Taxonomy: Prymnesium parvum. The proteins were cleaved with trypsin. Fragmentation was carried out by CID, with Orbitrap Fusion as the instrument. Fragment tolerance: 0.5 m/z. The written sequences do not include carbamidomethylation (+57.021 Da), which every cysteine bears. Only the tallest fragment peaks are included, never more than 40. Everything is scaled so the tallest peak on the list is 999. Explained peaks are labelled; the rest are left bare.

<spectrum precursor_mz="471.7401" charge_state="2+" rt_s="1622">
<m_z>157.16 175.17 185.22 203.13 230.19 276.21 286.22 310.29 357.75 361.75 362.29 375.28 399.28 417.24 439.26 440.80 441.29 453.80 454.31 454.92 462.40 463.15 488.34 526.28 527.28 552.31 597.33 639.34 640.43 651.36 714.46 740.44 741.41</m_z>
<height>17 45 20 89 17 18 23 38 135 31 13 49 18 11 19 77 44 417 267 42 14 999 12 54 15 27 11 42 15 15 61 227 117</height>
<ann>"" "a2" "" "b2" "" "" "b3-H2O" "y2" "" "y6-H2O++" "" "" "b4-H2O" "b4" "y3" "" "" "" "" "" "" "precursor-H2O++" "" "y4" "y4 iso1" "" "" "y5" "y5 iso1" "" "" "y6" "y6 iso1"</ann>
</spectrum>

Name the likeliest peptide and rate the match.
- TTTISEYK [99%]

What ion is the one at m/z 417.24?
m/z: 417.24 | Ion: b4 | Description: the first 4 residues (TTTI), charge 1+

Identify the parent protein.
phosphoglucomutase (alpha-D-glucose-1,6-bisphosphate-dependent) (AB1Y20_019771, A0AB34JVD1), residues 245 to 252; it is shared, with other genes numbering 1.